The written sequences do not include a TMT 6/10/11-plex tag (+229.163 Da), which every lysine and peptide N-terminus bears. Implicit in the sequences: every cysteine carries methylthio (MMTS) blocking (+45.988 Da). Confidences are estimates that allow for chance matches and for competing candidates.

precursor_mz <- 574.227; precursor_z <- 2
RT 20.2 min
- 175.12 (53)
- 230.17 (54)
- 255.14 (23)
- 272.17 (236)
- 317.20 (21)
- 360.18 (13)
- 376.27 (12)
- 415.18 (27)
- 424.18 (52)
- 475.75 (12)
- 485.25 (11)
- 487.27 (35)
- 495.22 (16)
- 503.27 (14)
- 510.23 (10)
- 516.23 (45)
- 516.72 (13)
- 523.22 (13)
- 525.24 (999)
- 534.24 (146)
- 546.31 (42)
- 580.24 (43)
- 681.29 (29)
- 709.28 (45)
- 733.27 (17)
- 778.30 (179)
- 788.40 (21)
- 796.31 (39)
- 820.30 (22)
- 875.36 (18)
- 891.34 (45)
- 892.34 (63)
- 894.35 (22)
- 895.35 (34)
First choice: SCGGES[Phospho]PR
How sure: very strong
Theoretical neutral mass: 1146.4402 Da
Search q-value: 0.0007
Organism: Mus musculus
Neutral mass: 1146.439 Da
Peak labels: 175.12: y1 | 230.17: cleaved tag | 255.14: y2-NH3 | 272.17: y2 | 317.20: b1 | 495.22: a3 | 523.22: b3 | 525.24: precursor-H3PO4++ | 580.24: b4 | 681.29: a5 | 709.28: b5 | 733.27: y7-H3PO4 | 778.30: b6-H3PO4 | 875.36: b7-H3PO4

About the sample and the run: The sample under study is from Mus musculus. Sample details: strain: C57BL/6J; material: quadriceps muscle; extract: TiO2 phosphopeptide enrichment (acetyl-lysine flow-through); sex: female; mixed groups: young, aged, aged + Corylin, pooled reference. Protein cleavage by trypsin. Instrument used: Orbitrap Fusion Lumos.